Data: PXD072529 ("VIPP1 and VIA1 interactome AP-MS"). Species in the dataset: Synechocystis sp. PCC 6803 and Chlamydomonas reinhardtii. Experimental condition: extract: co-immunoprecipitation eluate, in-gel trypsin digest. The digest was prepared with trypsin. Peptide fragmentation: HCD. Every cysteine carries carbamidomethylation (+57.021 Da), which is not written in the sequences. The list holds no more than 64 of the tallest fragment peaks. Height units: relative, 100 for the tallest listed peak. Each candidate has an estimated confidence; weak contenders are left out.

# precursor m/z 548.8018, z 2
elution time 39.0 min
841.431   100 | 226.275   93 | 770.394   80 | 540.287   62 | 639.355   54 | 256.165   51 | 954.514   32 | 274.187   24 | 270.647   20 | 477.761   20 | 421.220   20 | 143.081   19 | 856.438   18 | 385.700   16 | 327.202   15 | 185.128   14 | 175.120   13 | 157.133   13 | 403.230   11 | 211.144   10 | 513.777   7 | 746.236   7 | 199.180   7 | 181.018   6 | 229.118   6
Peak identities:
y1 +R: 175.120
y2 +V: 274.187
y3 +E: 403.230
y4 +H: 540.287
y5 +V: 639.355
y6 +M: 770.394
y6++: 385.700
y7 +A: 841.431
y7++: 421.220
y8 +L: 954.514
y8++: 477.761
b2 +AA: 143.081
b3 +L: 256.165
b4 +A: 327.202
int(AL-CO): 157.133
int(AL): 185.128
int(EV): 229.118
Top candidate: AALAMVHEVR (confidence 99%)
PTMs: none
Chemical formula: C47H81N15O13S
Calculated mass: 1095.5859 Da
Precursor error: +2.9 ppm
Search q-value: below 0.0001
Order not fixed by the main ion series: none